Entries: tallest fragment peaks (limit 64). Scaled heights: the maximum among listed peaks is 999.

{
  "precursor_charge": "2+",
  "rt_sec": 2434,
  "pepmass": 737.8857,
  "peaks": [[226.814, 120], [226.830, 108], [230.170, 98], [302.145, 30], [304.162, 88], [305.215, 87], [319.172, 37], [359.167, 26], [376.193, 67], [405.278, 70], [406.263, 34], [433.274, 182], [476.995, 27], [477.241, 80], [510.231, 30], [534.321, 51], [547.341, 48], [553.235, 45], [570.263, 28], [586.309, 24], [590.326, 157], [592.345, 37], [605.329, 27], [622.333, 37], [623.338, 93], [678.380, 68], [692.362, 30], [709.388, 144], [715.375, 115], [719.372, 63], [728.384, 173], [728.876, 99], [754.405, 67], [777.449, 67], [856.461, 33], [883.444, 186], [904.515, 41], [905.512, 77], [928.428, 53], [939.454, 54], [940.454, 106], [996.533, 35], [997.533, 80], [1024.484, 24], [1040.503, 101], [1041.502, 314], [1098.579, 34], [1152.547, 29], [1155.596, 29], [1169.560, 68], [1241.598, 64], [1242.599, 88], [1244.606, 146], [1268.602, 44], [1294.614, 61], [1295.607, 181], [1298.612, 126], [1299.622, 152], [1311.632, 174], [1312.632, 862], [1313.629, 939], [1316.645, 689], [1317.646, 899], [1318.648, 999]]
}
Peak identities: 1041.502 y8; 728.876 prec-18(2+); 304.162 y2; 305.215 cleaved tag; 905.512 b5; 678.380 b3; 777.449 b4; 928.428 y7; 547.341 b2; 553.235 y4-17; 406.263 a1; 570.263 y4; 586.309 b7(2+); 1024.484 y8-17
Best hit: (tmtpro)-ELMVQHEER
Assignment confidence: high, 90%
Bond coverage: 6 of 8
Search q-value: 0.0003
Measured neutral mass: 1473.757 Da

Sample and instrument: For digestion, trypsin was used. Instrument: Orbitrap Fusion Lumos.